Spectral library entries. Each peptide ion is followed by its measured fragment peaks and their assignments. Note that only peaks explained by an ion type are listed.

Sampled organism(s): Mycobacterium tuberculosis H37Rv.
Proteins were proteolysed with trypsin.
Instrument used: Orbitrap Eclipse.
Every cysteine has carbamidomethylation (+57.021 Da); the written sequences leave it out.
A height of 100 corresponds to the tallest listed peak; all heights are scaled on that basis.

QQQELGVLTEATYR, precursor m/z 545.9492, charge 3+
136.075 17.1 (imm. Y);
175.118 21.9 (y1);
368.156 12.8 (b3-NH3);
439.228 16.0 (y3);
497.201 13.0 (b4-NH3);
510.268 74.2 (y4);
639.311 62.7 (y5);
667.310 11.6 (b6-NH3);
684.335 32.6 (b6);
740.356 100.0 (y6);
765.387 24.5 (b7-H2O);
766.378 15.0 (b7-NH3);
783.401 25.0 (b7);
853.441 37.1 (y7)
Probability correct: 99%